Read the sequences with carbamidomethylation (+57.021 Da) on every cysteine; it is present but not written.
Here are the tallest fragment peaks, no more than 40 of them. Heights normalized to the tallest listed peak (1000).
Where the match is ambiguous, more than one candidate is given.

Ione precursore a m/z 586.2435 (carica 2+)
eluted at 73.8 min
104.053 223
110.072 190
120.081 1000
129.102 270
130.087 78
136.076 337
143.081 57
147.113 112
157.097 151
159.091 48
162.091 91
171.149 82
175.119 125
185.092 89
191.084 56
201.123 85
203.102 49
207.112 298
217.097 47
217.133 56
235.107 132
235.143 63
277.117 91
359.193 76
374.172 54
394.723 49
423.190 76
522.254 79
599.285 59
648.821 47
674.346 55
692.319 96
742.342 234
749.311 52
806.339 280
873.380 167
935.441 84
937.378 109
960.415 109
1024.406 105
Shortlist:
#1 FSMGYYM(ox)EK (99%)
Molecular formula: C53H74N10O16S2 | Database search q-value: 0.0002
Labelled peaks: 147.113 = y1, 423.190 = y3, 749.311 = y5, 806.339 = y6, 937.378 = y7, 1024.406 = y8, 235.107 = b2, 129.102 = y1-18, 130.087 = y1-17, 359.193 = y3-64, 522.254 = y4-64, 742.342 = y6-64, 873.380 = y7-64, 960.415 = y8-64, 217.097 = b2-18, 207.112 = a2, 104.053 = M immonium, 120.081 = F immonium, 136.076 = Y immonium

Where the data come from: Organism: Mus musculus. The sample: genotype: wild type; material: intestine; extract: integral membrane fraction (carbonate-extracted); time: adult. Digestion protease: trypsin.